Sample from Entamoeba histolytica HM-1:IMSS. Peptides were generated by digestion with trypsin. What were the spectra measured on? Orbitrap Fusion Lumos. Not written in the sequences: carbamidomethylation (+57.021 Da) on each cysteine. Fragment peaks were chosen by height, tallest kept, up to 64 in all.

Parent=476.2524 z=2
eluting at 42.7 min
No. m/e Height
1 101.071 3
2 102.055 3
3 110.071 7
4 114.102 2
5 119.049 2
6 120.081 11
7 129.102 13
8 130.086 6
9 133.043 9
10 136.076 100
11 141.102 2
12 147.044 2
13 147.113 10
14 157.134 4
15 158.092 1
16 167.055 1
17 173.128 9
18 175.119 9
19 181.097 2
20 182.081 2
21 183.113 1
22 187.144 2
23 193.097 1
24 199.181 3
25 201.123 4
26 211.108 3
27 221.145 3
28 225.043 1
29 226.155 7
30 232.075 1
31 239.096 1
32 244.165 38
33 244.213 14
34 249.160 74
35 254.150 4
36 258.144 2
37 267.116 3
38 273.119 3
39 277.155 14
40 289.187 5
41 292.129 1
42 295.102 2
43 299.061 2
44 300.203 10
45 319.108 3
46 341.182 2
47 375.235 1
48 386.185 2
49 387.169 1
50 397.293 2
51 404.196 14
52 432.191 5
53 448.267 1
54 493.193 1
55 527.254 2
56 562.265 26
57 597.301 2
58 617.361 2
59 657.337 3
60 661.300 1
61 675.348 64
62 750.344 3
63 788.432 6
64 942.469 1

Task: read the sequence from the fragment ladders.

The neutral mass of the precursor (m/z 476.2524, 2+) is 950.490 Da.

From a start of water plus a proton (19.018), the y ions read from the C-terminal end:
y1 147.113: +128.095 = K
y2 244.165: +97.052 = P
y3 404.196: +160.031 = C(+57.02)
y5 562.265: +158.069 = a gap, perhaps A + S, or G + T
y6 675.348: +113.083 = L/I
y7 788.432: +113.084 = L/I
The whole peptide (MH+) lies 163.07 above the last y ion, matching Y

The steps fix YLL{158.069}CPK, where a mass stands for residues that they leave open. Leu and Ile weigh the same, so both are written L.

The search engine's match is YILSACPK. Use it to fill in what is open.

158.069 Da is SA, whose residues add up to 158.069.
The peptide's calculated mass is 950.490 Da.

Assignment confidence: 0.99
Matched peaks: {"y1-H2O": 129.102, "y1-NH3": 130.086, "imm. C(cam)": 133.043, "imm. Y": 136.076, "y1": 147.113, "internal LS-CO": 173.128, "internal LS-H2O": 183.113, "internal LS": 201.123, "y2-H2O": 226.155, "internal AC": 232.075, "y2": 244.165, "a2": 249.160, "b2": 277.155, "internal SAC": 319.108, "y3-H2O": 386.185, "y3-NH3": 387.169, "y3": 404.196, "internal LSAC": 432.191, "y5": 562.265, "y6-H2O": 657.337, "y6": 675.348, "y7": 788.432}